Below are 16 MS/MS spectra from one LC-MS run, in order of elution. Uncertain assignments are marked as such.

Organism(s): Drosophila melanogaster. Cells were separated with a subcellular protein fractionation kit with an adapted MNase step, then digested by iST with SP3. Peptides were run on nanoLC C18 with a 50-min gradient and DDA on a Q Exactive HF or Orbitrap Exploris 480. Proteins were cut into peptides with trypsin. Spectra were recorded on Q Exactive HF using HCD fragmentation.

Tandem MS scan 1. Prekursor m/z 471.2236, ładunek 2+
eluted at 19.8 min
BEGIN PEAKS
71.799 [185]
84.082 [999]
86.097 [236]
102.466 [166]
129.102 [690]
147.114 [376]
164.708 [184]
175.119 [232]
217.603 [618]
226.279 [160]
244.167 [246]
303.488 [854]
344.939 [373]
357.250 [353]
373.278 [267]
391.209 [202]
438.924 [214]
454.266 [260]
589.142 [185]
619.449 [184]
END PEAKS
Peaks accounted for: -
Top hit: unknown

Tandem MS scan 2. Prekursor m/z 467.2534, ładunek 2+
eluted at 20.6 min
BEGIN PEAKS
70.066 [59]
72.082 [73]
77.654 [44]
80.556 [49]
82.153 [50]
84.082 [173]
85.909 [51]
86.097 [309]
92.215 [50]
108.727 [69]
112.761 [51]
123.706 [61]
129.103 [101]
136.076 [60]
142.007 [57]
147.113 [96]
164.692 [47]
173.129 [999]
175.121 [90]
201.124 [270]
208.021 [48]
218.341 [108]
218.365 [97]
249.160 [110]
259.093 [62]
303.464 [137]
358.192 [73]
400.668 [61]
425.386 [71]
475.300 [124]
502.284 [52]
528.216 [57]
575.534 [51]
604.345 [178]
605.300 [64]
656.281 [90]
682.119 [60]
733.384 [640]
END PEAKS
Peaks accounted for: 147.113 = y1 +K, 475.300 = y4 +ATR, 604.345 = y5 +E, 733.384 = y6 +E, 201.124 = b2 +SI, 129.103 = y1-H2O, 358.192 = y6-H2O++, 173.129 = a2, 259.093 = EE internal, 84.082 = immonium K-NH3, 86.097 = immonium L/I
Top hit: SIEEATRK (confidence 80%)

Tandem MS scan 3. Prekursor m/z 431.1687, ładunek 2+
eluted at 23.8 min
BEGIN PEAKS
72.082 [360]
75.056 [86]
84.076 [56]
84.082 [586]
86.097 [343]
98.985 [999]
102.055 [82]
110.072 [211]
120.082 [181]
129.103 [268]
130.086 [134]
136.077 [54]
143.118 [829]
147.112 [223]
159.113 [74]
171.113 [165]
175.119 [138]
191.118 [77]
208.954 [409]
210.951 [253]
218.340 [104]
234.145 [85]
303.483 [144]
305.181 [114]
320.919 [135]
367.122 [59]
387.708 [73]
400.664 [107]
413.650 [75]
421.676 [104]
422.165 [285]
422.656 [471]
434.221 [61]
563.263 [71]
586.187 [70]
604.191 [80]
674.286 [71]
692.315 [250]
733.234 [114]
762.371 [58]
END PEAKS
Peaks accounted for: 147.112 = y1 +K, 234.145 = y2 +S, 129.103 = y1-H2O, 130.086 = y1-NH3, 422.165 = p-H2O++, 422.656 = p-NH3++, 84.082 = immonium K-NH3, 136.077 = immonium Y
Top hit: TYSDC[+58.0055]SK (confidence 35%)

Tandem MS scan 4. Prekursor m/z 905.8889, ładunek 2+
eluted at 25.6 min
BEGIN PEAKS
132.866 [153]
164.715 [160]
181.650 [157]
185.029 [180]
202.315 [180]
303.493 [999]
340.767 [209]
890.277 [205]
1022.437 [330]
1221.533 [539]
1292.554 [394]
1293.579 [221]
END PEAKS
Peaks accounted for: 1022.437 = y9, 1221.533 = y11 +AQ, 1292.554 = y12 +A
Top hit: SSNTEAAQDTAEESQSR (confidence 60%)

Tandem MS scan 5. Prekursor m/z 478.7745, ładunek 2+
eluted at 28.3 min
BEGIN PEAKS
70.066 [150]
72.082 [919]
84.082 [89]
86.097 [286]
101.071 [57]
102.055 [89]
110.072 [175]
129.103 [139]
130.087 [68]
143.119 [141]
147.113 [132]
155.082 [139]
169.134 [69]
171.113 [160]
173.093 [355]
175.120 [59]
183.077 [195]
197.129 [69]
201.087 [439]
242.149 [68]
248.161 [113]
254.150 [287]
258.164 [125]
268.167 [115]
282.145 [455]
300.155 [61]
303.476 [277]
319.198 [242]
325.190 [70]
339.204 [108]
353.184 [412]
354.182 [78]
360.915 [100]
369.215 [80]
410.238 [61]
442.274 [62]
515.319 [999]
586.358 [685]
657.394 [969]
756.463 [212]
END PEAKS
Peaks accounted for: 147.113 = y1 +K, 657.394 = y6, 756.463 = y7 +V, 201.087 = b2 +EA, 300.155 = b3 +V, 129.103 = y1-H2O, 130.087 = y1-NH3, 183.077 = b2-H2O, 282.145 = b3-H2O, 102.055 = a1, 173.093 = a2, 143.119 = AV-CO internal, 169.134 = PV-CO internal, 171.113 = AV internal, 197.129 = PV internal, 70.066 = immonium P, 72.082 = immonium V, 84.082 = immonium K-NH3, 101.071 = immonium Q
Top hit: EAVQVSPVK (confidence 40%)

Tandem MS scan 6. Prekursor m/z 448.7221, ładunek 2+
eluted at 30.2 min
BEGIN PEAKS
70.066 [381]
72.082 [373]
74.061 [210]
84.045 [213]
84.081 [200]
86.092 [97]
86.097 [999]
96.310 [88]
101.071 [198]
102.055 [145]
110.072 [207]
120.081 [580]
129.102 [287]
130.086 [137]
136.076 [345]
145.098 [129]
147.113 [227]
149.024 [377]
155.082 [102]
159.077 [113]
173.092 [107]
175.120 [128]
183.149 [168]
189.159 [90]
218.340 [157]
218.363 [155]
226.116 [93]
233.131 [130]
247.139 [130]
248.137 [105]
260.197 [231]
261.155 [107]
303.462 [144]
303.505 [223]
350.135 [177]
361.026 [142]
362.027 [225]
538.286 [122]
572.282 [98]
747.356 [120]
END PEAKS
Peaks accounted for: 147.113 = y1 +K, 260.197 = y2 +L, 538.286 = y4 +YD, 129.102 = y1-H2O, 130.086 = y1-NH3, 74.061 = a1, 84.045 = immonium E-H2O, 84.081 = immonium K-NH3, 86.097 = immonium L/I, 101.071 = immonium Q, 102.055 = immonium E, 136.076 = immonium Y
Top hit: TEQYDLK (confidence 45%)

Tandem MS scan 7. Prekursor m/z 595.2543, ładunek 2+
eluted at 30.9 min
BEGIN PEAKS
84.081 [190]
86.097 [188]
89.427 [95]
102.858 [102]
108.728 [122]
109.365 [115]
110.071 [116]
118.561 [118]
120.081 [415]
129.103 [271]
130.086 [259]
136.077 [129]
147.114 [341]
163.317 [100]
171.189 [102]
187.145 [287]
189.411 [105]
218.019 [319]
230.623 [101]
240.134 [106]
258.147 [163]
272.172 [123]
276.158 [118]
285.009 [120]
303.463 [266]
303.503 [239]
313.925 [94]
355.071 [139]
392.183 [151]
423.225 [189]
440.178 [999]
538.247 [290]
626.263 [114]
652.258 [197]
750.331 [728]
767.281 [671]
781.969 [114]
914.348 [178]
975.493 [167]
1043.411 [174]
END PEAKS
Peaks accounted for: -
Top hit: unassigned

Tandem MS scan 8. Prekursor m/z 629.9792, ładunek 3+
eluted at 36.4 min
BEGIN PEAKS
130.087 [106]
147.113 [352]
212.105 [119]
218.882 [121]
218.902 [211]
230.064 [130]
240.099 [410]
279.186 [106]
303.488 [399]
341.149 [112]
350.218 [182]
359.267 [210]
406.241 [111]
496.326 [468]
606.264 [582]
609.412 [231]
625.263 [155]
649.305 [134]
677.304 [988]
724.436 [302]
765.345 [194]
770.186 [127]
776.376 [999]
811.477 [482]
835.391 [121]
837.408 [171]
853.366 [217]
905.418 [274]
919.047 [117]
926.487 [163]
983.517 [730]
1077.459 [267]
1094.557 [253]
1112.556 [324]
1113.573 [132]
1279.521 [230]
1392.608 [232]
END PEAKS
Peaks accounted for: -
Top hit: not identified

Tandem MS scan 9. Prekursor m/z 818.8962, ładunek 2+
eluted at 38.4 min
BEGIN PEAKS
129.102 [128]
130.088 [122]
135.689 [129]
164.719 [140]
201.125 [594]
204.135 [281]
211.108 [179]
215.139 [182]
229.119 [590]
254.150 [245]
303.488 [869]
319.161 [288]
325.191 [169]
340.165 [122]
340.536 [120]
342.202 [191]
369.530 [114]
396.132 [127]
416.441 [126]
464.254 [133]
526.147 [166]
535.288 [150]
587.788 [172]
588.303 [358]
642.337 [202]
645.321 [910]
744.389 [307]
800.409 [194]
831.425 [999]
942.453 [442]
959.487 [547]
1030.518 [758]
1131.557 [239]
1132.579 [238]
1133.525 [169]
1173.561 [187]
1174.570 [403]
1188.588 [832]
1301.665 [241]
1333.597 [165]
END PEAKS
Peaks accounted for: -
Top hit: no reliable match

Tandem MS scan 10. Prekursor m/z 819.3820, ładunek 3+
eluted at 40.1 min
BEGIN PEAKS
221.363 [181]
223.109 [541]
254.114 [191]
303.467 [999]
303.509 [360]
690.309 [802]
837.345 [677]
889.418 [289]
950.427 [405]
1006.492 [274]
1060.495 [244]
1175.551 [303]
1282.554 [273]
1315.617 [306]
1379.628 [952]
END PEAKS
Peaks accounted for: 690.309 = y7, 837.345 = y8 +M(ox), 950.427 = y9 +L, 1282.554 = y13, 1379.628 = y14 +P, 1006.492 = b10, 1315.617 = y14-CH4SO, 889.418 = b9-H2O, 1060.495 = b11-NH3, 223.109 = a2
Top hit: SYATAQSPTVAPSSSALM(ox)ANDDAGK (confidence 90%)

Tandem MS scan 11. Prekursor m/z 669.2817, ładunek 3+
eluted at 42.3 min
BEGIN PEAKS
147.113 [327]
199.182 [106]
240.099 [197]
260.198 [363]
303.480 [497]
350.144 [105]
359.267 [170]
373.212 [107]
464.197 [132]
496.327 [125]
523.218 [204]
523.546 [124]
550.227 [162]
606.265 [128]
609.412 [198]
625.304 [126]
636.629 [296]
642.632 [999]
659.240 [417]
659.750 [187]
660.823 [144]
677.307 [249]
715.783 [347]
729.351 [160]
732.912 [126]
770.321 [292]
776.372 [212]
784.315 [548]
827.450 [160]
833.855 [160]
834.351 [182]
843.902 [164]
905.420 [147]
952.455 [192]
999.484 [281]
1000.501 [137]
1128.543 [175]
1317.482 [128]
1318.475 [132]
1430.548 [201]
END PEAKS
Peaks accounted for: -
Top hit: unidentified

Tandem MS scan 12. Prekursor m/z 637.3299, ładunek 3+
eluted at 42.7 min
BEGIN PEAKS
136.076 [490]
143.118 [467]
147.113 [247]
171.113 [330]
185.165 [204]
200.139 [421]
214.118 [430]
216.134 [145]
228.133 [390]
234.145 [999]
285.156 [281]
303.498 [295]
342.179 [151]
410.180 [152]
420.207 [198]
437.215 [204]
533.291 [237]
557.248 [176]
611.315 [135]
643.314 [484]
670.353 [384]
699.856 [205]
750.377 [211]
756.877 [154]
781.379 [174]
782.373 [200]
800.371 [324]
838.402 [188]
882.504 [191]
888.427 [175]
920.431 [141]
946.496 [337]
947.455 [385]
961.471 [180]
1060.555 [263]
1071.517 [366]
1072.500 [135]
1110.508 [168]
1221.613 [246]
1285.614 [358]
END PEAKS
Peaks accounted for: 147.113 = y1 +K, 888.427 = y7, 1285.614 = y11, 643.314 = y11++, 699.856 = y12++ +L, 756.877 = y13++ +N, 171.113 = b2 +AV, 285.156 = b3 +N, 611.315 = y11-CH4SO++, 143.118 = a2, 342.179 = NLN internal
Top hit: AVNLNLPTAQHELNM(ox)TK (confidence 90%)
Probably mixed in: ANSHFATAFYQHLADSK, charge 3, m/z 636.64; its peaks: 234.145 = y2, 410.180 = b4, 420.207 = y4, 533.291 = y5, 557.248 = b5, 670.353 = y6, 800.371 = b8, 961.471 = y8, 1110.508 = b10

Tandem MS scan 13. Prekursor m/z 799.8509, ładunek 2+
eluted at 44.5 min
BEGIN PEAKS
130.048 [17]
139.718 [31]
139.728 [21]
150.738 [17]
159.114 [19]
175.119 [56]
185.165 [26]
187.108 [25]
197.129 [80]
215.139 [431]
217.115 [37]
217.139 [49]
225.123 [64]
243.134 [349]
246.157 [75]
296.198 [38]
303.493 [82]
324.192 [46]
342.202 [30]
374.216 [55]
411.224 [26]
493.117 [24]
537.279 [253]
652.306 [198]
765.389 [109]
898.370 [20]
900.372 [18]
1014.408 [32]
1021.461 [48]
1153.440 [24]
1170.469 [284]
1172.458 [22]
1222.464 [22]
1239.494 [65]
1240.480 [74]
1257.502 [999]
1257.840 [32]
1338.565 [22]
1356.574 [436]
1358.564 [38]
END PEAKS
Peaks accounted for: -
Top hit: none found

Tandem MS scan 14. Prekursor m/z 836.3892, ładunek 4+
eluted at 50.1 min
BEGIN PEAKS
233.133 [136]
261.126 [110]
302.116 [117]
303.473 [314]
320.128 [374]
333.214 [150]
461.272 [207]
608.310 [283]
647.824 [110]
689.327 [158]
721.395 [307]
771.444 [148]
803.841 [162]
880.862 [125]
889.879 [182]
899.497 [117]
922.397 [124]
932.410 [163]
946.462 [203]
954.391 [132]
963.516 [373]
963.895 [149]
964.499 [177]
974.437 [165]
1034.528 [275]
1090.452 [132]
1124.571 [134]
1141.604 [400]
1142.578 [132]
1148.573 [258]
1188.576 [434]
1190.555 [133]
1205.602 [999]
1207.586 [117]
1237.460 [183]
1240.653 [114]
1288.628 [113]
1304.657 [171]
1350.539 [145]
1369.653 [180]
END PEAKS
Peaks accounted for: -
Top hit: no confident match

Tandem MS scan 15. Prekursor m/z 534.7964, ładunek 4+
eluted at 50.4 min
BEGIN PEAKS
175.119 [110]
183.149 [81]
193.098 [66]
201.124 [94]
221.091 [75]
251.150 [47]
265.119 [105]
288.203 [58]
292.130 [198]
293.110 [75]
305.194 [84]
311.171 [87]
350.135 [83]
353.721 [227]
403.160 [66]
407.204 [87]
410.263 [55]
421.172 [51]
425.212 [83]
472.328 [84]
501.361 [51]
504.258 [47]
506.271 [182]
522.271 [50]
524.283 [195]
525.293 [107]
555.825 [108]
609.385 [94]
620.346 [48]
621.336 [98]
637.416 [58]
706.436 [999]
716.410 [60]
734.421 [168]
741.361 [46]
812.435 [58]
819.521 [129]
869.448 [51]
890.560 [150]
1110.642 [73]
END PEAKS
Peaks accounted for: -
Top hit: no confident match

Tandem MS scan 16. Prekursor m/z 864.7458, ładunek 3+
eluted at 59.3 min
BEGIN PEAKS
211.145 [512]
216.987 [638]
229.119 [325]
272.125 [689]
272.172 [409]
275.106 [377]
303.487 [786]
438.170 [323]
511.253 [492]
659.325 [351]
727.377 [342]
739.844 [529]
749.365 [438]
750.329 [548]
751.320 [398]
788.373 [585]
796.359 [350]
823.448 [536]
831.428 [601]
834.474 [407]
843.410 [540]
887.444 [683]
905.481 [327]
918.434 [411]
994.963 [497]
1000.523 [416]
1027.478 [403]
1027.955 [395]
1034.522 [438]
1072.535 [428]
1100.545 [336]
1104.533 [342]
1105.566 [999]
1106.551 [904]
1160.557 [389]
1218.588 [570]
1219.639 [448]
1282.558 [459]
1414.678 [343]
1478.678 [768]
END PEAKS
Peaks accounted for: -
Top hit: none found